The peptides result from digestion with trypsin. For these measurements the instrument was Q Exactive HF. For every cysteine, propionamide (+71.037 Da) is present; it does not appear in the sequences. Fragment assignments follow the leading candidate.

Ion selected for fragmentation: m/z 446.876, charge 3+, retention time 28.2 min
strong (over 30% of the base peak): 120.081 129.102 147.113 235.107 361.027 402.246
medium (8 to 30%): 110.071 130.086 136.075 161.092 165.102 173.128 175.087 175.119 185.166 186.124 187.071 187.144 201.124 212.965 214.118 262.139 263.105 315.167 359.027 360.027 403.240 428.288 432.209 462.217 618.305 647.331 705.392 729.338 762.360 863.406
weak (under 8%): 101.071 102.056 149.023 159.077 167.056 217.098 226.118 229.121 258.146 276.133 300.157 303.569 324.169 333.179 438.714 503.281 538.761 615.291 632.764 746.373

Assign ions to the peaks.
Imm-E at 102.056, Imm-F at 120.081, y1-H2O at 129.102, y1-NH3 at 130.086, y1 at 147.113, GGV internal at 214.118, a2 at 235.107, GVT internal at 258.146, y2 at 262.139, b2 at 263.105, y6-H2O^2 at 315.167, y6^2 at 324.169, y8^2 at 432.209, y4 at 462.217, y11^2 at 538.761, y6 at 647.331, y7 at 762.360, y8 at 863.406

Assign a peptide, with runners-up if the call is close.
DFGGVTN(deam)GKAEDK (0.99)

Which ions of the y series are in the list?
y1, y2, y4, y6, y7, y8 and y11.

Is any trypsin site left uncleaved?
1 missed, following K9.